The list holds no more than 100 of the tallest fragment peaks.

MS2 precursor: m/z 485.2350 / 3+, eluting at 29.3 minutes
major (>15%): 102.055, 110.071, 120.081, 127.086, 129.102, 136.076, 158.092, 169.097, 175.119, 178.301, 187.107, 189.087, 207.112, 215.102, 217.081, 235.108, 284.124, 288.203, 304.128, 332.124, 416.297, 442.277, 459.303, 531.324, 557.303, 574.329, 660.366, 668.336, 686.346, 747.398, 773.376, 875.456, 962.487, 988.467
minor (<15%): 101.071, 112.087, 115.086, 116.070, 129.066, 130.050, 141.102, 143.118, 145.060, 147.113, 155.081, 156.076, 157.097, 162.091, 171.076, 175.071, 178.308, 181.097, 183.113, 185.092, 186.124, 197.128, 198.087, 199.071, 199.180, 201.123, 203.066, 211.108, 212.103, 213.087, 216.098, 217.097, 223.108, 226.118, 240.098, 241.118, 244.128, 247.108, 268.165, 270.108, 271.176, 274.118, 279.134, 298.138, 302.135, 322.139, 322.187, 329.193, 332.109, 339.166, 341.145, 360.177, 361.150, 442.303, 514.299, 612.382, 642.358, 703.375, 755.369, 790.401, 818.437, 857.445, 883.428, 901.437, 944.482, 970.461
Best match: unassigned

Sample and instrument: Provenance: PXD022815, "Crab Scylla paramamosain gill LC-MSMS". The analysed material came from Scylla paramamosain. Proteolysis: trypsin. Spectra were acquired by HCD fragmentation; the instrument was Orbitrap Fusion Lumos.